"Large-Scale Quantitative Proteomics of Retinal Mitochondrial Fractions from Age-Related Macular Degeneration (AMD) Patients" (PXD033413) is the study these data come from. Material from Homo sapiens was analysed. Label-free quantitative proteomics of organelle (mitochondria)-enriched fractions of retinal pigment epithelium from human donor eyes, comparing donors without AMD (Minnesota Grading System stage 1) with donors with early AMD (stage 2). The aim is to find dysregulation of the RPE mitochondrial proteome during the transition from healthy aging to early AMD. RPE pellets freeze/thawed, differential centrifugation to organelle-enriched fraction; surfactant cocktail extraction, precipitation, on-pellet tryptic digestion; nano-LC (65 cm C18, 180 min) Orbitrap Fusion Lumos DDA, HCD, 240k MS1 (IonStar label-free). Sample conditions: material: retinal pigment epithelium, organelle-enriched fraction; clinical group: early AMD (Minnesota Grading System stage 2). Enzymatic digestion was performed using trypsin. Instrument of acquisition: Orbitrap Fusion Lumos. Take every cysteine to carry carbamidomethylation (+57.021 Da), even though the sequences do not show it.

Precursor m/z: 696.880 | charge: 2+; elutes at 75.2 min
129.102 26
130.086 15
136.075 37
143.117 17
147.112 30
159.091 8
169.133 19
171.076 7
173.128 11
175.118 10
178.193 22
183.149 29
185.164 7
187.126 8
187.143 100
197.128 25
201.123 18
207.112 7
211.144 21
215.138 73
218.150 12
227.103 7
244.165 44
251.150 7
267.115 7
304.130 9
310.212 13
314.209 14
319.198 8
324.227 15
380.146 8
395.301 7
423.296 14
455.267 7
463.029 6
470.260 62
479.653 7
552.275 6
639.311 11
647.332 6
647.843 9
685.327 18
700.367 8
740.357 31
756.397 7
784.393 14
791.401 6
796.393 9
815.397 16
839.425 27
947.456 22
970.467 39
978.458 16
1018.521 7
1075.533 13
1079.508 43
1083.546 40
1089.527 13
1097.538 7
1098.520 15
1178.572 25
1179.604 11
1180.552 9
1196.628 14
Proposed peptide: VPILMVTSGGYQK 0.99
Modifications: none
Formula: C63H105N15O18S
Share of listed intensity explained: 33%
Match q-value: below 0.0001
Protein match: Histone deacetylase 11 (HDAC11, Q96DB2)
Species: Homo sapiens
Neutral mass: 1391.745 Da
Peaks accounted for:
  129.102 y1-H2O
  130.086 y1-NH3
  136.075 imm Y
  147.112 y1
  169.133 a2
  197.128 b2
  310.212 b3
  324.227 int PIL
  395.301 a4
  423.296 b4
  455.267 int PILM
  552.275 y5
  639.311 y6
  740.357 y7
  839.425 y8
  970.467 y9
  1083.546 y10
  1179.604 y11-NH3
  1196.628 y11